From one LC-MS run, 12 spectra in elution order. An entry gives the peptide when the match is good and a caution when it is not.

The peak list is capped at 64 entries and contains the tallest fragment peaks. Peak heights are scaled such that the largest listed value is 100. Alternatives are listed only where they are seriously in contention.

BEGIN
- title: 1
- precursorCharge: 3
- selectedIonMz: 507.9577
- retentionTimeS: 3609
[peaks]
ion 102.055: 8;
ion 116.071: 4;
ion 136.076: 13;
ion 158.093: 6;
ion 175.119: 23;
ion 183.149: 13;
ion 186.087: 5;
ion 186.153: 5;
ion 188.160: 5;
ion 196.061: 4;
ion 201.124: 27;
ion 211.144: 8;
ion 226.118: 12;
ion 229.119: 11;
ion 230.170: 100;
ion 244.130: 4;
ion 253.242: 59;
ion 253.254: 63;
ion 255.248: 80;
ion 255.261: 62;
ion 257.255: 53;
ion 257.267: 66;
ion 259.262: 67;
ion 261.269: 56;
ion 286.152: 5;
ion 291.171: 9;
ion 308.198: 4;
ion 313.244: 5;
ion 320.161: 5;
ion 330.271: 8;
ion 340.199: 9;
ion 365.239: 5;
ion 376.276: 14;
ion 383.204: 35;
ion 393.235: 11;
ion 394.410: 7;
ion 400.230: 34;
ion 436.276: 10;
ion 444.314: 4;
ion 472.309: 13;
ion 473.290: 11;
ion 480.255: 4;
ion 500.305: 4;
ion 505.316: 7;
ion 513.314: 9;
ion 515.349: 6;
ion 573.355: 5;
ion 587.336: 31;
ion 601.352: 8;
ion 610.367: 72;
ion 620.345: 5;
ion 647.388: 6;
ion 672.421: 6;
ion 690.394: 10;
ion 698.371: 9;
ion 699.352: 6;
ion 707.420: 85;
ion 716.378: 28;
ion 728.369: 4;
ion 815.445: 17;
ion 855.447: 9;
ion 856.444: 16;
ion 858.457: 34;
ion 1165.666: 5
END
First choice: VENK[TMT6plex]DPPLPQR
Confidence: 99%
Molecular formula: C64[13C]4H113N18[15N]O20; Precursor mass error: -0.1 ppm; Bond coverage: 6 of 10; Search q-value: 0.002; Observed mass: 1520.851 Da; Order taken from the database: V1-E2, N3-D5, P9-Q10
Annotation:
  102.06 Imm-E
  158.09 y1-NH3+
  175.12 y1+
  201.12 a2+
  229.12 b2+
  230.17 whole tag
  286.15 y2-NH3+
  308.20 int. PPL
  383.20 y3-NH3+
  400.23 y3+
  513.31 y4+
  587.34 int. NK[TMT6plex]D
  601.35 int. ENK[TMT6plex]
  610.37 y5+
  690.39 y6-NH3+
  707.42 y6+
  716.38 int. ENK[TMT6plex]D
  815.45 b5+

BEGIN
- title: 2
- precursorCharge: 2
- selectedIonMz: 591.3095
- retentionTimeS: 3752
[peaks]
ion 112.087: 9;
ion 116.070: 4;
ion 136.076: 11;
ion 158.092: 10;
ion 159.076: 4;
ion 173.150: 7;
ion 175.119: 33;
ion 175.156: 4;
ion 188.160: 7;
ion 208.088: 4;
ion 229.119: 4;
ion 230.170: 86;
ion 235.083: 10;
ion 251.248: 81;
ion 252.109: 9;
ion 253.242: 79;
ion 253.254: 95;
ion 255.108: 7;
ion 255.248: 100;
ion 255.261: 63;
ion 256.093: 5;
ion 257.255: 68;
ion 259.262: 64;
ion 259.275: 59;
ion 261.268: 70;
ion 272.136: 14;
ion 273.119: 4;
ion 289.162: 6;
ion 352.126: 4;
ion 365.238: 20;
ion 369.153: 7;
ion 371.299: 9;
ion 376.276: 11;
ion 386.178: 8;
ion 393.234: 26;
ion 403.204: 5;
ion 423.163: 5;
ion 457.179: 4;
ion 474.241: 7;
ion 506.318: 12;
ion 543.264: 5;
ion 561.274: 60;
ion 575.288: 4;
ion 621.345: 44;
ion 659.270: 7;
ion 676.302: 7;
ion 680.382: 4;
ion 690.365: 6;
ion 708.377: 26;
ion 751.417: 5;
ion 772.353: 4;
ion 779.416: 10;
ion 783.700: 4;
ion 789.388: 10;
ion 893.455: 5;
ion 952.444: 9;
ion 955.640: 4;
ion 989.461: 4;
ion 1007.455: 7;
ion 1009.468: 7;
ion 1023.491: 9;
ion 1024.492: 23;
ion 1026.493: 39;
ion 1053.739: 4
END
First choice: [TMT6plex]-YLN[Deamidated]SANNR
Confidence: 99%
Molecular formula: C47[13C]4H81N14[15N]O17; Precursor mass error: +0.4 ppm; Bond coverage: 7 of 7; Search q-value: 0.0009; Observed mass: 1180.604 Da; Order taken from the database: none
Annotation:
  112.09 Imm-R-NH3
  136.08 Imm-Y
  158.09 y1-NH3+
  175.12 y1+
  230.17 whole tag
  255.11 int. SAN-H2O
  272.14 y2-NH3+
  273.12 int. SAN
  289.16 y2+
  365.24 a1+
  386.18 y3-NH3+
  393.23 b1+
  403.20 y3+
  474.24 y4+
  506.32 b2+
  543.26 y5-H2O+
  561.27 y5+
  621.35 b3+
  659.27 y6-NH3+
  676.30 y6+
  680.38 a4+
  690.37 b4-H2O+
  708.38 b4+
  751.42 a5+
  772.35 y7-NH3+
  779.42 b5+
  789.39 y7+
  893.46 b6+

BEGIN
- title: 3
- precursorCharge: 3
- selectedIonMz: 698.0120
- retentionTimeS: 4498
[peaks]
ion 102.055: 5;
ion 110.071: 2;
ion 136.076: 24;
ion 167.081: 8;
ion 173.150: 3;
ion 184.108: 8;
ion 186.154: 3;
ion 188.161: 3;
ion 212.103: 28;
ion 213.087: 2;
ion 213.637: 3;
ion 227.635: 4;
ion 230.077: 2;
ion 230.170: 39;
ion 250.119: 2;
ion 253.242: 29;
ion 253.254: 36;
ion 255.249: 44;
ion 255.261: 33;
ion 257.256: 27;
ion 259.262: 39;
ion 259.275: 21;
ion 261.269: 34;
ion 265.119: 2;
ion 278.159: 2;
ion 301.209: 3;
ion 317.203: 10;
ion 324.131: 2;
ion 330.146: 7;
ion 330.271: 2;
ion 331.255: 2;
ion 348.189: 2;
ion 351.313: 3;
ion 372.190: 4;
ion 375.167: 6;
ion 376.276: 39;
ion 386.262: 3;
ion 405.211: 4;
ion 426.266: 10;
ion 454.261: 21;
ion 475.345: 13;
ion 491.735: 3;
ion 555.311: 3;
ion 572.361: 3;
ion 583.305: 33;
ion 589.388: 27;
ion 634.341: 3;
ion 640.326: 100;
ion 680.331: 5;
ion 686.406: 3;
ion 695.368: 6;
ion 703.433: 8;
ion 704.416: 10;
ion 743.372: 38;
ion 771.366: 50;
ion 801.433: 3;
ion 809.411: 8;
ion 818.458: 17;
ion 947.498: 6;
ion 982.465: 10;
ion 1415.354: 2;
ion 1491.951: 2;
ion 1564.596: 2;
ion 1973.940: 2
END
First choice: [TMT6plex]-SHEGMPNYEN[Deamidated]NNVK[TMT6plex]
Confidence: 55%
Could also be: [TMT6plex]-SHEGMPNYENN[Deamidated]NVK[TMT6plex], 45%
Observed mass: 2091.014 Da
Annotation (first sequence):
  102.06 Imm-E
  110.07 Imm-H
  136.08 Imm-Y
  184.11 int. PN-CO
  212.10 int. PN
  227.64 b2++
  230.08 int. N[Deamidated]N
  230.17 whole tag
  317.20 b1+
  324.13 int. HEG
  375.17 int. PNY
  376.28 y1+
  426.27 a2+
  454.26 b2+
  475.35 y2+
  491.74 b7++
  555.31 a3+
  572.36 y3-NH3+
  583.31 b3+
  589.39 y3+
  640.33 b4+
  686.41 y4-NH3+
  703.43 y4+
  743.37 a5+
  771.37 b5+
  801.43 y5-NH3+
  818.46 y5+
  947.50 y6+
  982.47 b7+

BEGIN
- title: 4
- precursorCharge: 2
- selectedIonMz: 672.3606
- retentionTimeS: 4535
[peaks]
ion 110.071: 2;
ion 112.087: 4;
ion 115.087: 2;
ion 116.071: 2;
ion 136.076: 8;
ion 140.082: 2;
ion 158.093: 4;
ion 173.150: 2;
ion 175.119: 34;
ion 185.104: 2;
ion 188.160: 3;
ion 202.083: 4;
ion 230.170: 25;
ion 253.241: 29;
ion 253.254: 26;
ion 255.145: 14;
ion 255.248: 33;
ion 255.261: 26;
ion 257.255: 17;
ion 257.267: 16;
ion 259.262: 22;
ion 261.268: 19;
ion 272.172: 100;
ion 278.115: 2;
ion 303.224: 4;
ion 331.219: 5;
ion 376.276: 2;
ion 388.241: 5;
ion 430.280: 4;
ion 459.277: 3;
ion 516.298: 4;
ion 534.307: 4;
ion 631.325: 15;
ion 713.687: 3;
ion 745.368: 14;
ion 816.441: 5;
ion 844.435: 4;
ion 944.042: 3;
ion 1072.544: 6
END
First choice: [TMT6plex]-TGAGN[Deamidated]NVIDPR
Confidence: 90%
Could also be: [TMT6plex]-TGAGNN[Deamidated]VIDPR, 10%
Molecular formula: C53[13C]4H95N16[15N]O20; Precursor mass error: +1.7 ppm; Bond coverage: 9 of 10; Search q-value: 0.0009; Observed mass: 1342.707 Da; Order taken from the database: I8-D9
Annotation (first sequence):
  112.09 Imm-R-NH3
  158.09 y1-NH3+
  175.12 y1+
  230.17 whole tag
  255.15 y2-NH3+
  272.17 y2+
  303.22 a1+
  331.22 b1+
  388.24 b2+
  459.28 b3+
  516.30 b4+
  631.33 b5+
  745.37 b6+
  816.44 a7+
  844.44 b7+
  1072.54 b9+

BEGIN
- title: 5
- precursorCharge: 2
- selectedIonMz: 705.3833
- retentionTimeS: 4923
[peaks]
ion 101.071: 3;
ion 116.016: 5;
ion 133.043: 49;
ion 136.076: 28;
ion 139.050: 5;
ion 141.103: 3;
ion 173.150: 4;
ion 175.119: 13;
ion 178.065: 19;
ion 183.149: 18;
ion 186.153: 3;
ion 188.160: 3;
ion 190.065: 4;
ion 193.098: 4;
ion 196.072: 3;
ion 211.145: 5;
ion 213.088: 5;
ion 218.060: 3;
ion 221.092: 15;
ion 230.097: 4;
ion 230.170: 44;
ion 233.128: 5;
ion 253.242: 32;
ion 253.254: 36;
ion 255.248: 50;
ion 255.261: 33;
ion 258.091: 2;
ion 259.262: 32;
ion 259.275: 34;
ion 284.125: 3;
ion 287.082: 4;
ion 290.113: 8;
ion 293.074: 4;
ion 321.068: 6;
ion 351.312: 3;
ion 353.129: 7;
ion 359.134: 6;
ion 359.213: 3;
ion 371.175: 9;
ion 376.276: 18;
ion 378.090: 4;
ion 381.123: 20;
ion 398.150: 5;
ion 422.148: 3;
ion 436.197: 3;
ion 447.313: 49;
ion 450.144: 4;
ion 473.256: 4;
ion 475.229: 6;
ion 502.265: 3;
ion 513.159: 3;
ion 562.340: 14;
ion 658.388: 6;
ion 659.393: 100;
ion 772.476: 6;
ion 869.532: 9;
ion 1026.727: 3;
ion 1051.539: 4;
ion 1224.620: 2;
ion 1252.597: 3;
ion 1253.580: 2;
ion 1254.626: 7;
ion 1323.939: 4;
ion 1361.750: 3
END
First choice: none found
Observed mass: 1408.752 Da

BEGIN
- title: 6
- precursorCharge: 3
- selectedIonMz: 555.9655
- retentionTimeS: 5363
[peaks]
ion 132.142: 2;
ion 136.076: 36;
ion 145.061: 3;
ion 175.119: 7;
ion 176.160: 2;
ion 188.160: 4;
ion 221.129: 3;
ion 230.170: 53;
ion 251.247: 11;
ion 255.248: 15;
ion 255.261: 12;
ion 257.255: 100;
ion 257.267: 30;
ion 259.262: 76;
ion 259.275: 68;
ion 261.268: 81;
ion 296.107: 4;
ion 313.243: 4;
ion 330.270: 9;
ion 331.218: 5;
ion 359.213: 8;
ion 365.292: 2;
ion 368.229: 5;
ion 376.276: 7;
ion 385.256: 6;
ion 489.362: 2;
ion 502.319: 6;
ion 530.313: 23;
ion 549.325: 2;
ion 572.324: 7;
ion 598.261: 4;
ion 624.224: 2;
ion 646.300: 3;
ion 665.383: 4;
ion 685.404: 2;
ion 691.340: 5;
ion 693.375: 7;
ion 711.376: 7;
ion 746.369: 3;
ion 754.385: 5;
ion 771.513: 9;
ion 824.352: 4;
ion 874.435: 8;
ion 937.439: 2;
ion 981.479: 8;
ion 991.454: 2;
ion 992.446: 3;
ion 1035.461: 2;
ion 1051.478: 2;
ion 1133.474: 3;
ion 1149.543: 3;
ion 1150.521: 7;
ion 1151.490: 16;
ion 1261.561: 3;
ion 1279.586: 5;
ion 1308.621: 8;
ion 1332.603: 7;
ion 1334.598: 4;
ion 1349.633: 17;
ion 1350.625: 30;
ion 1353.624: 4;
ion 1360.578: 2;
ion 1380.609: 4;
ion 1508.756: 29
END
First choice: unknown
Observed mass: 1664.875 Da

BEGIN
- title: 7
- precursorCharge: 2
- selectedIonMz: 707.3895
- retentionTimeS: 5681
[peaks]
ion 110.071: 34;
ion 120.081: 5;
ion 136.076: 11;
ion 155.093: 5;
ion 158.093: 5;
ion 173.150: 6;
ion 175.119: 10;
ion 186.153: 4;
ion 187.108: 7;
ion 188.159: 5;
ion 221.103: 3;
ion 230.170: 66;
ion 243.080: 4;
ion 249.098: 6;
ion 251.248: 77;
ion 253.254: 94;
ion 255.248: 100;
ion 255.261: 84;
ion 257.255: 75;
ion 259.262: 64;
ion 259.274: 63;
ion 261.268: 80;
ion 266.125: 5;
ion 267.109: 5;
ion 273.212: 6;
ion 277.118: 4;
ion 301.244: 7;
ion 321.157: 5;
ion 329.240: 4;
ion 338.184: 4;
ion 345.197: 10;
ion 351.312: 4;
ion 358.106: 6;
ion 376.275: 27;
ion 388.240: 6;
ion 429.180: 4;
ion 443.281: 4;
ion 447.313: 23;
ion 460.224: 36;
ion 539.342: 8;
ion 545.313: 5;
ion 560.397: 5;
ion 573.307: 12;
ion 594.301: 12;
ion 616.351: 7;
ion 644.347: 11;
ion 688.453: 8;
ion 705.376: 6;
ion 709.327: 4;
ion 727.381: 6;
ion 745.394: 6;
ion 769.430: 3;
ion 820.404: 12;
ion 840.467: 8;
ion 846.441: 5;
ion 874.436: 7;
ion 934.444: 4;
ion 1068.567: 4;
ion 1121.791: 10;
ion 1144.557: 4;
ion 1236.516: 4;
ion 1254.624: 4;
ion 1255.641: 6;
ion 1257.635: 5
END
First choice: [TMT6plex]-DDLATEYK[TMT6plex] at M+1
Confidence: 85%
Molecular formula: C57[13C]8H103N11[15N]2O21; Bond coverage: 7 of 7; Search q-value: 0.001; Observed mass: 1412.764 Da (M+1 peak); Order taken from the database: none
Annotation:
  136.08 Imm-Y
  230.17 whole tag
  345.20 b1+
  376.28 y1+
  460.22 b2+
  539.34 y2+
  545.31 a3+
  573.31 b3+
  616.35 a4+
  644.35 b4+
  727.38 b5-H2O+
  745.39 b5+
  769.43 y4+
  840.47 y5+
  846.44 a6+
  874.44 b6+
  1068.57 y7+

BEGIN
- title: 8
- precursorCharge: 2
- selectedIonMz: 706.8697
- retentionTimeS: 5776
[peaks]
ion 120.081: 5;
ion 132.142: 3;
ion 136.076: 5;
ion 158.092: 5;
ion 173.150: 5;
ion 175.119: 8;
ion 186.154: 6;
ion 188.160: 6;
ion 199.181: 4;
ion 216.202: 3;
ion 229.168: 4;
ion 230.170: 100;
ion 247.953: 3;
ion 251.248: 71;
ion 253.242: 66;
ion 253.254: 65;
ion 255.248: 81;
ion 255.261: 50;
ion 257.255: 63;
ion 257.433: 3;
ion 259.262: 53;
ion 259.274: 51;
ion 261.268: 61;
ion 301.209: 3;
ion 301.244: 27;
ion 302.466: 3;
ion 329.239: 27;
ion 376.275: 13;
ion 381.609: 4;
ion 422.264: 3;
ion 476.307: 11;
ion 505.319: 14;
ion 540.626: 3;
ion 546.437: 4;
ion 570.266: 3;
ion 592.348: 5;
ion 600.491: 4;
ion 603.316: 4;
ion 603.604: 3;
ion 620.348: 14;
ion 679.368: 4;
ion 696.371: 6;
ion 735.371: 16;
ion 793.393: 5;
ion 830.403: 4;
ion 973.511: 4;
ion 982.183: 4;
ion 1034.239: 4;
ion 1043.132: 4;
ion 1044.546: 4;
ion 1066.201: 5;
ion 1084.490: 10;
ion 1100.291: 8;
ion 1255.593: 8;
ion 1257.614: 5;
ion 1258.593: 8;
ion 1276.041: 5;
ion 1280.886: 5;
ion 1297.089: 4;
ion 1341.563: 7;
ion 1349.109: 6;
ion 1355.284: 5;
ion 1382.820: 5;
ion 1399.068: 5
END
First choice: [TMT6plex]-VFSDN[Deamidated]DEK[TMT6plex]
Confidence: 85%
Molecular formula: C56[13C]8H99N11[15N]2O22; Precursor mass error: +0.8 ppm; Bond coverage: 6 of 7; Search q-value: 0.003; Observed mass: 1411.725 Da; Order taken from the database: S3-D4
Annotation:
  120.08 Imm-F
  230.17 whole tag
  301.24 a1+
  329.24 b1+
  376.28 y1+
  476.31 b2+
  505.32 y2+
  603.32 y3-NH3+
  620.35 y3+
  735.37 y4+
  793.39 b5+
  1084.49 y7+

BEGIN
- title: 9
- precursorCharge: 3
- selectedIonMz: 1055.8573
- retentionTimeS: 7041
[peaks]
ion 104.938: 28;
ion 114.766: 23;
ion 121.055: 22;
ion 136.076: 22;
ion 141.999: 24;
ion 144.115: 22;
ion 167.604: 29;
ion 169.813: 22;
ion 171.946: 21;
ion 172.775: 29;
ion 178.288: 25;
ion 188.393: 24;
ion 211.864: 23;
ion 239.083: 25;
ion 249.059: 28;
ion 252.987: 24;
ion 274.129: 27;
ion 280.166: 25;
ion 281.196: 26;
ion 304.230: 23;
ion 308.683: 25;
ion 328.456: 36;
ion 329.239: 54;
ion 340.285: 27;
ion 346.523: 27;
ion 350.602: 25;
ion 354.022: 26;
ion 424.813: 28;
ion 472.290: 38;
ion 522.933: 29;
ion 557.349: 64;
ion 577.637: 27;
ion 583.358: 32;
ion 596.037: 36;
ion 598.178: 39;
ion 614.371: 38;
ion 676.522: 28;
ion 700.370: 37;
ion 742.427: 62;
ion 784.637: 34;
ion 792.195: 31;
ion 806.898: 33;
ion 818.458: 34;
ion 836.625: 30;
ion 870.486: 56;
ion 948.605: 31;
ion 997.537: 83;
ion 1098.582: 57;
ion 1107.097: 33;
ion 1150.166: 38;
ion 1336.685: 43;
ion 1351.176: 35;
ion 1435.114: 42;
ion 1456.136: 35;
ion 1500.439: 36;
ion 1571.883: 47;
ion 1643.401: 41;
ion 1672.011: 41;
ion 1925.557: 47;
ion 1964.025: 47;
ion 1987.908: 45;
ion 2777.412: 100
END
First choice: [TMT6plex]-VIN[Deamidated]GQQQTIDSSSSNYN[Deamidated]TPTVNNPSLR
Confidence: 65%
Could also be: [TMT6plex]-VIN[Deamidated]GQQQTIDSSSSN[Deamidated]YNTPTVNNPSLR, 20%
Observed mass: 3164.550 Da
Annotation (first sequence):
  136.08 Imm-Y
  329.24 b1+
  472.29 y4+
  557.35 b3+
  614.37 b4+
  700.37 y6+
  742.43 b5+
  870.49 b6+
  997.54 y9+
  1098.58 y10+

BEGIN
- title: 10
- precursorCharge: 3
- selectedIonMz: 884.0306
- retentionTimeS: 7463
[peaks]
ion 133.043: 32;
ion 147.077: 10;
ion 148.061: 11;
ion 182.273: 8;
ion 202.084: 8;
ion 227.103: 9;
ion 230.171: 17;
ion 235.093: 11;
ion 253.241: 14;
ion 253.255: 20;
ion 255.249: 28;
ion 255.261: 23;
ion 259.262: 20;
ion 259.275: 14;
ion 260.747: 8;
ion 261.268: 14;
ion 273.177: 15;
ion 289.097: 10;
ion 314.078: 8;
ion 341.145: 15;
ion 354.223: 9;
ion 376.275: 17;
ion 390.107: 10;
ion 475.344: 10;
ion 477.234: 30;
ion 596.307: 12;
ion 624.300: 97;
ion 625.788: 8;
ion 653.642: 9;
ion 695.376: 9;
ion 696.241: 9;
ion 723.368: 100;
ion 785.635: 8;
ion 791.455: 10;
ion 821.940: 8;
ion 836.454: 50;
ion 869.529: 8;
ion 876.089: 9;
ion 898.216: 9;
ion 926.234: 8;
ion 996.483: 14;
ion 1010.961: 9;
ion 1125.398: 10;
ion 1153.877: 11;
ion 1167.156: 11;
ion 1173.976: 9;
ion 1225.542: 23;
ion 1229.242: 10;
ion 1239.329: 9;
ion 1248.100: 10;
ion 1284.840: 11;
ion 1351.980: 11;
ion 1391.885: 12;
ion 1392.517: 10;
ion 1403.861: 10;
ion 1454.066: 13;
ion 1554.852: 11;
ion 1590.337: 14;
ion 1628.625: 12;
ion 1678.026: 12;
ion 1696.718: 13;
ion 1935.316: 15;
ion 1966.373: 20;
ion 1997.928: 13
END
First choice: [TMT6plex]-C[Carbamidomethyl]SFVIC[Carbamidomethyl]NDEC[Carbamidomethyl]PENSC[Carbamidomethyl]QVSSE
Confidence: 90%
Molecular formula: C102[13C]4H165N28[15N]O42S4; Precursor mass error: +1.7 ppm; Bond coverage: 8 of 19; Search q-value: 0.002; Observed mass: 2649.070 Da; Order taken from the database: C1-S2, N7-D8, E9-S18
Annotation:
  133.04 Imm-C(cam)
  148.06 y1+
  230.17 whole tag
  235.09 y2+
  341.15 int. PEN
  390.11 int. C[Carbamidomethyl]ND
  477.23 b2+
  596.31 a3+
  624.30 b3+
  695.38 a4+
  723.37 b4+
  836.45 b5+
  996.48 b6+
  1225.54 b8+

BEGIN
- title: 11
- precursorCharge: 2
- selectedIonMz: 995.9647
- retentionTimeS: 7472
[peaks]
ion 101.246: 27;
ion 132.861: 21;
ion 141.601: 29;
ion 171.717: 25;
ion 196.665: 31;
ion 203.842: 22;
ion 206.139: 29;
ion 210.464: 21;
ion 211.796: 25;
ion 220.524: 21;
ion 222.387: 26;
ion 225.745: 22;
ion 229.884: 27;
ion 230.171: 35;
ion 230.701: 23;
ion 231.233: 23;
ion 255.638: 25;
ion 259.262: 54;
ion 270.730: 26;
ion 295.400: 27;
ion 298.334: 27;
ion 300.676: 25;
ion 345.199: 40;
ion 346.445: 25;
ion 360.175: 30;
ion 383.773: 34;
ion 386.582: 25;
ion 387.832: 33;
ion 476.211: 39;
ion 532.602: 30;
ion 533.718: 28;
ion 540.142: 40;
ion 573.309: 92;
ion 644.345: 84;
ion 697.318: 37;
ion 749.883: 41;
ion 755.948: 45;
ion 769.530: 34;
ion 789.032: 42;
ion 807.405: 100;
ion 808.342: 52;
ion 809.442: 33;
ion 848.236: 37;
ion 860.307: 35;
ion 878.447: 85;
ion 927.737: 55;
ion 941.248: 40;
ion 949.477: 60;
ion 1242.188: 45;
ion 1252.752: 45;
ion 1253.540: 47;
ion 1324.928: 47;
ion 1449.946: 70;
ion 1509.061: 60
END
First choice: [TMT6plex]-DIDAYAASNSGQTSSQF
Confidence: 85%
Molecular formula: C81[13C]4H128N21[15N]O33; Precursor mass error: +1.5 ppm; Bond coverage: 7 of 16; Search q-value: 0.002; Observed mass: 1989.915 Da; Order taken from the database: I2-D3, S8-G11, Q12-F17
Annotation:
  230.17 whole tag
  345.20 b1+
  573.31 b3+
  644.35 b4+
  697.32 y6+
  807.41 b5+
  878.45 b6+
  949.48 b7+

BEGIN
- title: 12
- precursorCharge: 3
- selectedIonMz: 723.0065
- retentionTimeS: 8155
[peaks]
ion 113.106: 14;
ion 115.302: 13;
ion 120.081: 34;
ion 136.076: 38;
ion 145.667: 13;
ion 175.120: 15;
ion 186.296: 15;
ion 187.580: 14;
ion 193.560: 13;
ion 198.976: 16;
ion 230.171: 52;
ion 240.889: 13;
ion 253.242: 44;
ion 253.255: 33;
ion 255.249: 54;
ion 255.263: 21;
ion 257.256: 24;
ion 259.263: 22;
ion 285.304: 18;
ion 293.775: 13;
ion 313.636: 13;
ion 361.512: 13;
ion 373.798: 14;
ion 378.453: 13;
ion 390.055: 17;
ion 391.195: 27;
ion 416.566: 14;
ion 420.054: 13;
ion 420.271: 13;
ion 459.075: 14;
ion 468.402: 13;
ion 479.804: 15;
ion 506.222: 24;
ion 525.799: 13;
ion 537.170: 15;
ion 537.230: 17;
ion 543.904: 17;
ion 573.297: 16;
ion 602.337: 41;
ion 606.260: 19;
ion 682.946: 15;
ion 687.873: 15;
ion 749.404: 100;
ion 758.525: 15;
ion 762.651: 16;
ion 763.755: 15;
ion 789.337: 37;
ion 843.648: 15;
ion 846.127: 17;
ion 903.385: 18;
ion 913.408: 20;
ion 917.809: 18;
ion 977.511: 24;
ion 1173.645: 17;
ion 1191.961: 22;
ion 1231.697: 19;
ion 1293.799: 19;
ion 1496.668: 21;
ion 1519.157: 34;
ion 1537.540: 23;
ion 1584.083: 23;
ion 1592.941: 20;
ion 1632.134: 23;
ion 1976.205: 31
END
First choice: no peptide assigned
Observed mass: 2165.998 Da

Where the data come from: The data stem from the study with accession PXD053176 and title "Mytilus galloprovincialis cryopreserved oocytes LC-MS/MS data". Sample: Mytilus galloprovincialis. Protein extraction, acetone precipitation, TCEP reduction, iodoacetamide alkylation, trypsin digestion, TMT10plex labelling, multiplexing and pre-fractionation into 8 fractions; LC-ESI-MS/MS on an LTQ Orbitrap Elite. Sample conditions: material: oocytes; multiplexed conditions: seawater control, DMSO 1.5 M, ethylene glycol 1.5 M, each cryoprotectant with flash freezing or monitored slow freezing; fraction: 2. Proteins were digested with trypsin. Acquisition was done on LTQ Orbitrap Elite.